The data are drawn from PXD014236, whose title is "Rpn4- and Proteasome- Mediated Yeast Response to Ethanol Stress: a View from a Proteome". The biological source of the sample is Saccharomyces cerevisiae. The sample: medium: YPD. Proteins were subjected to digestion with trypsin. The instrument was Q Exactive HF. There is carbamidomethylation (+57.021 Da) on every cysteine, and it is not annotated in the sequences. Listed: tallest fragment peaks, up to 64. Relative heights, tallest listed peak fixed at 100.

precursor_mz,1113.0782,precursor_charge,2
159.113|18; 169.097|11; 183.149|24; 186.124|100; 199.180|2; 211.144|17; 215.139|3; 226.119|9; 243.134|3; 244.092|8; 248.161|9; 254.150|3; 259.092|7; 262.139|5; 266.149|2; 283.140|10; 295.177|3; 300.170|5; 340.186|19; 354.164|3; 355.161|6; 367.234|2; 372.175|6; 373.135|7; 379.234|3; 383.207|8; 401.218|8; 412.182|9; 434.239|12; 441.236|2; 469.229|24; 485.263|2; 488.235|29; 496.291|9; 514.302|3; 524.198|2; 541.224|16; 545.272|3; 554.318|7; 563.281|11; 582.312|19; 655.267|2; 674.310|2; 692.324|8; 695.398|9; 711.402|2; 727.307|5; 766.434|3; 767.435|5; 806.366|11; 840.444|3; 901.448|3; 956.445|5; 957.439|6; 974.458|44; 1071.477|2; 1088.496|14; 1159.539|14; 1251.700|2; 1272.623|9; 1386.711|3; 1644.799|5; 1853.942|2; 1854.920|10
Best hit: SVGKPIEELLANPANEEWTK (confidence 99%)
Mods: none; Formula: C99H157N25O33; Monoisotopic mass: 2224.1376 Da; Precursor mass error: +1.9 ppm; Bond coverage: 12 of 19; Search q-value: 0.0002; Taxon: Saccharomyces cerevisiae; Specificity: one end was not made by the enzyme
Fragment matches:
159.113,a2
169.097,b2-H2O
226.119,b3-H2O
248.161,y2
283.140,ANP internal
340.186,PIE internal
354.164,IEE-H2O internal
372.175,IEE internal
373.135,NEE internal
412.182,PANE internal
434.239,y3
469.229,PIEE internal
485.263,IEEL internal
541.224,PANEE internal
545.272,y4-H2O
563.281,y4
582.312,PIEEL internal
674.310,y5-H2O
692.324,y5
695.398,PIEELL internal
711.402,b7
727.307,PANEEW internal
806.366,y6
840.444,b8
956.445,y8-H2O
957.439,y8-NH3
974.458,y8
1071.477,y9-NH3
1088.496,y9
1159.539,y10
1251.700,b12
1272.623,y11
1853.942,y16